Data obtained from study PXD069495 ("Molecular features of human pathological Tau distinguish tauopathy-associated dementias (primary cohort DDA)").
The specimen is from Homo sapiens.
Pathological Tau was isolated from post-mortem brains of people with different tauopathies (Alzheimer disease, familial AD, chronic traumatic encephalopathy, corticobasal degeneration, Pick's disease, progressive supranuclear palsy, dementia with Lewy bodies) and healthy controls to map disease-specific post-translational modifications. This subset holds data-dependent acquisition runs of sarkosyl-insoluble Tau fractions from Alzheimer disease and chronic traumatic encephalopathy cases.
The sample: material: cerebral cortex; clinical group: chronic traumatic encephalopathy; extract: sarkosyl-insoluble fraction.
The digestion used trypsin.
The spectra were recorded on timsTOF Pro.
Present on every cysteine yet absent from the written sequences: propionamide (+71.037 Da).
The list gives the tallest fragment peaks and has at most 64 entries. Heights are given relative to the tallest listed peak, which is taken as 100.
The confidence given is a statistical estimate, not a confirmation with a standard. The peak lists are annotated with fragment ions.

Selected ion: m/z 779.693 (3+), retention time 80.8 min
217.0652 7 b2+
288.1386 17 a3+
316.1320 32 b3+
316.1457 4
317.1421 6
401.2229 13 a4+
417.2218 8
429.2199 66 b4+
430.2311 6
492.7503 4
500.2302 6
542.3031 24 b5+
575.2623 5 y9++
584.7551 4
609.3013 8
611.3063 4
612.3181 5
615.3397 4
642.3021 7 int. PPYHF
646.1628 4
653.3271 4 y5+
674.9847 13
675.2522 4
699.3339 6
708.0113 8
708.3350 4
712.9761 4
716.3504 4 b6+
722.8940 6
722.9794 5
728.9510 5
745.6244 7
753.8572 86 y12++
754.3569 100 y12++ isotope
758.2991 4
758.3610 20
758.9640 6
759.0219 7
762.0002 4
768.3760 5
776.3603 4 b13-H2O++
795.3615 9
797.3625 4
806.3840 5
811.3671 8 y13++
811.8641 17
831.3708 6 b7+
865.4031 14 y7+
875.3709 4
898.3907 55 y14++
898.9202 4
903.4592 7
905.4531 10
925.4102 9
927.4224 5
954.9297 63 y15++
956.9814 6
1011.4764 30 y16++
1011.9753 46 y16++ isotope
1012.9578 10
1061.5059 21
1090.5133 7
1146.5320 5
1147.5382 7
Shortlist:
#1 (+27.99)-GMVLLCDPPYHFPDDLSYR	0.80
Measured neutral mass: 2336.057 Da